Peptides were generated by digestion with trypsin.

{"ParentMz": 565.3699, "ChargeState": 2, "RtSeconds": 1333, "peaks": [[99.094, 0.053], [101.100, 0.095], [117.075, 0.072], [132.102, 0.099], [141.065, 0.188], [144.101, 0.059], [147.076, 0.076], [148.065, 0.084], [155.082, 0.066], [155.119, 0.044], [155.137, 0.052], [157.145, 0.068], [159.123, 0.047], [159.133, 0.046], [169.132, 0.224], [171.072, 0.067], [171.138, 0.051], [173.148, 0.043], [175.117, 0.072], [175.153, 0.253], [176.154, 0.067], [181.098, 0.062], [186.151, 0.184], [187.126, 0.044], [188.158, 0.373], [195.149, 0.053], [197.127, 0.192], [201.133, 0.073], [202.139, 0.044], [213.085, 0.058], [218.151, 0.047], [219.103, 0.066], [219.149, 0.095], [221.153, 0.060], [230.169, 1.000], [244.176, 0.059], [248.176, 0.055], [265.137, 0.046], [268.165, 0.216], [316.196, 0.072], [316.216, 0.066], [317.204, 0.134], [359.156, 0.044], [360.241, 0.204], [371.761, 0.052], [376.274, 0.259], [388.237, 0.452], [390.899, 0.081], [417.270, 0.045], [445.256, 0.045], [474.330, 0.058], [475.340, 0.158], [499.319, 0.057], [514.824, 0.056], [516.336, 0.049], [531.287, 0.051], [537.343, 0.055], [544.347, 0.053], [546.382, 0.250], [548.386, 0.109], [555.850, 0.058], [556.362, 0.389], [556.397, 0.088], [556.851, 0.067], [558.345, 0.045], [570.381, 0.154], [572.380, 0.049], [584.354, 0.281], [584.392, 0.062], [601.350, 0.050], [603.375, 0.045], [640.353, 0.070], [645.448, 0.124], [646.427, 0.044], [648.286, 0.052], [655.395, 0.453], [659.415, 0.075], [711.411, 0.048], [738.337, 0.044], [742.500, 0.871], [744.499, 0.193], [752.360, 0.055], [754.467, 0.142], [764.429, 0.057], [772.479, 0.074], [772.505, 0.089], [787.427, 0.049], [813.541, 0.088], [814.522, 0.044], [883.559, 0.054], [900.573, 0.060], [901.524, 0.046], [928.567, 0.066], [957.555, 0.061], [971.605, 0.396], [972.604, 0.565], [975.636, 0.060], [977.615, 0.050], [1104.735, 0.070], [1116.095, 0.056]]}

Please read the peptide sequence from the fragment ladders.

Neutral mass 1128.725 Da (precursor m/z 565.3699, 2+).

Beginning at water plus a proton (19.018), read the y ions from the C-terminus:
y1 376.274: +357.256 = K(+229.16)
y2 475.340: +99.066 = V
y3 546.382: +71.042 = A
y4 645.448: +99.066 = V
y5 742.500: +97.052 = P
y6 813.541: +71.041 = A
Taking the last y ion from MH+ leaves 316.19 = S with the terminal +229.16

b ions, from the N-terminus, starting at a proton (1.007):
b1 317.204: +316.197 = S with the terminal +229.16
b2 388.237: +71.033 = A
b4 584.354: +196.117 = tentatively P + V, order unknown
b5 655.395: +71.041 = A
b6 754.467: +99.072 = V
MH+ - H2O - last b ion: 357.25 = K(+229.16)

The matched peptide is [TMT6plex]-SAPVAVK[TMT6plex], calculated mass 1128.727 Da.

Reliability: secure, 99%
Annotated peaks:
230.17 → intact tag
268.17 → int(APV)
317.20 → b(1)
360.24 → a(2)
371.76 → y(5)++
376.27 → y(1)
388.24 → b(2)
475.34 → y(2)
546.38 → y(3)
556.36 → precursor-H2O++
556.85 → precursor-NH3++
584.35 → b(4)
645.45 → y(4)
655.40 → b(5)
742.50 → y(5)
754.47 → b(6)
813.54 → y(6)